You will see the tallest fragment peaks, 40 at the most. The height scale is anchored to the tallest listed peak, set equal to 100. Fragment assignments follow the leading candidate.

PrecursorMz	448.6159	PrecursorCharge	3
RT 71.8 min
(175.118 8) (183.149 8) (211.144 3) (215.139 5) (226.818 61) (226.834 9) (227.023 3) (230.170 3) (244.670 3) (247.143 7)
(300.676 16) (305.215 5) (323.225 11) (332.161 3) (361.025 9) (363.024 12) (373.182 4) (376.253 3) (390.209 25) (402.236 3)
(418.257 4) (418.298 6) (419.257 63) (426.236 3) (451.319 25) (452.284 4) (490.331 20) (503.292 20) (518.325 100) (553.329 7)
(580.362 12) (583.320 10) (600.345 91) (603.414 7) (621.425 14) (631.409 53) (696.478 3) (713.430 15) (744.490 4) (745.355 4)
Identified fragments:
- y1, 175.118
- y3, 390.209
- y4, 503.292
- y5, 600.345
- y5(2+), 300.676
- y6, 713.430
- b1, 419.257
- b2, 518.325
- b3, 631.409
- b4, 744.490
- y3-NH3, 373.182
- y5-NH3, 583.320
- a2, 490.331
- a3, 603.414
- int. LP-CO, 183.149
- int. LP, 211.144
- int. LT, 215.139
- int. PLTN, 426.236
- whole tag, 305.215
Peptide candidates:
  (tmtpro)-NVLLPLTNR - 0.99
Mods: a TMTpro tag on the N-terminus; Bonds covered: 7 of 8; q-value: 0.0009; Protein's organism: Bdellovibrio bacteriovorus; Observed mass: 1342.826 Da; Order taken from the database: T7-N8

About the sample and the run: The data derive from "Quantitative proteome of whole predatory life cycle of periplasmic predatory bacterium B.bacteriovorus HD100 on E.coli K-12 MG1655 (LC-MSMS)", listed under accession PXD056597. The origin of the sample is Bdellovibrio bacteriovorus HD100. Proteolytic enzyme: trypsin. MS used: Orbitrap Fusion Lumos.